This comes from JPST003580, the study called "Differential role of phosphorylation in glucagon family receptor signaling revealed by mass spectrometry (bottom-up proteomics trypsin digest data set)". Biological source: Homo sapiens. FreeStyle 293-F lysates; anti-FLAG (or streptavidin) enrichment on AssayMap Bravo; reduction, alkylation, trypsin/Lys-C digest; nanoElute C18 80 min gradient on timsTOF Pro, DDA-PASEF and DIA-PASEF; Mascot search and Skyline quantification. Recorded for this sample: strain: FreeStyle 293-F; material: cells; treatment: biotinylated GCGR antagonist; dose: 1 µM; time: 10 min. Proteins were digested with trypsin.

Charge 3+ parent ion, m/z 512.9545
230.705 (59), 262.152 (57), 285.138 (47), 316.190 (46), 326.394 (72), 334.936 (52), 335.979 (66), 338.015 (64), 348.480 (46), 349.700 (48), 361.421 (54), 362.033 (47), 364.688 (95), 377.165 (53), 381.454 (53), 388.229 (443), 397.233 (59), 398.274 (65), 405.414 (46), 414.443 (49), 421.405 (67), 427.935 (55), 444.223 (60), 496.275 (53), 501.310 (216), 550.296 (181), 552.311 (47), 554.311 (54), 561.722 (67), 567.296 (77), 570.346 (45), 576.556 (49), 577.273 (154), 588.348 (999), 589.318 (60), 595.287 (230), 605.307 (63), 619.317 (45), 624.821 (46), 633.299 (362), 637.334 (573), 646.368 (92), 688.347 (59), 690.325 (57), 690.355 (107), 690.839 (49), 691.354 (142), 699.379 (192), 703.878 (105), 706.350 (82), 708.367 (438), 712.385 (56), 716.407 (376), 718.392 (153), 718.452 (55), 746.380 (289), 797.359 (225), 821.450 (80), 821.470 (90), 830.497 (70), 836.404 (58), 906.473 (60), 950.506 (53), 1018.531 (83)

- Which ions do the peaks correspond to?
  - 349.700: y6-H2O(2+)
- 388.229: y3
- 501.310: y4
- 570.346: y5-H2O
- 577.273: b5-H2O
- 588.348: y5
- 595.287: b5
- 646.368: y11-NH3(2+)
- 690.355: b6-H2O
- 691.354: b6-NH3
- 699.379: y6-NH3
- 703.878: y12-NH3(2+)
- 708.367: b6
- 712.385: y12(2+)
- 716.407: y6
- 821.450: b7
- 1018.531: b9-H2O

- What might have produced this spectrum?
  IDQHTLLQSIVNR
Reliability: 0.99

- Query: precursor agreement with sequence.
  The expected m/z is 512.9546, making the error -0.2 ppm.

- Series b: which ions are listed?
  b5, b6 and b7.

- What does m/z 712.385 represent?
  The signal at m/z 712.385 corresponds to y12(2+), namely the last 12 residues (DQHTLLQSIVNR), charge 2+.